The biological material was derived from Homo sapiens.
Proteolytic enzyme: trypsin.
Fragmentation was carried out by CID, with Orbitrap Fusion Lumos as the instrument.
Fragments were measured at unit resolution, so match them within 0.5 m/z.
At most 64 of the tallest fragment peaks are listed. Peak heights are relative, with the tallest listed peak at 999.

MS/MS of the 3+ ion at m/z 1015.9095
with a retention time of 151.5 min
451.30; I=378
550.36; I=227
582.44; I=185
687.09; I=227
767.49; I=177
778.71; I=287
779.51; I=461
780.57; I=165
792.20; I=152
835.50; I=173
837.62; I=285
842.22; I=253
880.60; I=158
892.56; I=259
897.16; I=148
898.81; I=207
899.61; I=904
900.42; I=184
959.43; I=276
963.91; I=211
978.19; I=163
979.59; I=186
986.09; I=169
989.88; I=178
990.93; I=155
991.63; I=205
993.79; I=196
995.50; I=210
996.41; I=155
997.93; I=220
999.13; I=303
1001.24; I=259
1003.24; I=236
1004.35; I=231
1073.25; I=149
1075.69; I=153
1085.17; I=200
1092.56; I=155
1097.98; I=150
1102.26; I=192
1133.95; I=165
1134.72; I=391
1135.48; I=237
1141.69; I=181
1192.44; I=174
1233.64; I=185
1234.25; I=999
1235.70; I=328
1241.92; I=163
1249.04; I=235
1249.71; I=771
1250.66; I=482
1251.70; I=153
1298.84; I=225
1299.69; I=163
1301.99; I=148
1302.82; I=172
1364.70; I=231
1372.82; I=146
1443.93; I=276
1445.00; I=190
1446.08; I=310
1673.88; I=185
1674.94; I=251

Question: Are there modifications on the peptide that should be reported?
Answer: Yes. Reportable: a TMTpro tag on the N-terminus and a TMTpro tag on K22.

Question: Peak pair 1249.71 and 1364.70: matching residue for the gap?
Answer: The residue mass of aspartate (D) is 115.03, which matches the gap of 114.99.

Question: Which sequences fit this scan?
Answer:
  [+304.2071]-LVFDIPVFHPLVDPTSGELDVK[+304.2071]	firm

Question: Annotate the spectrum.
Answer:
1249.71 → y9
1250.66 → y9 iso1
779.51 → b4
451.30 → y1
1235.70 → b8
837.62 → y13++
892.56 → b5
1364.70 → y10
550.36 → y2
687.09 → b9++
997.93 → b15++
979.59 → y15++
1673.88 → y13
780.57 → b4 iso1
792.20 → b11++
897.16 → y14-H2O++
1372.82 → b9

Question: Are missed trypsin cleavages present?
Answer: None.

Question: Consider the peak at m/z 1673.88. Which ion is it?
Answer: The signal at m/z 1673.88 is annotated y13: the last 13 residues (PLVDPTSGELDVK), charge 1+.

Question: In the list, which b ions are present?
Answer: b4, b5, b8, b9, b11 and b15.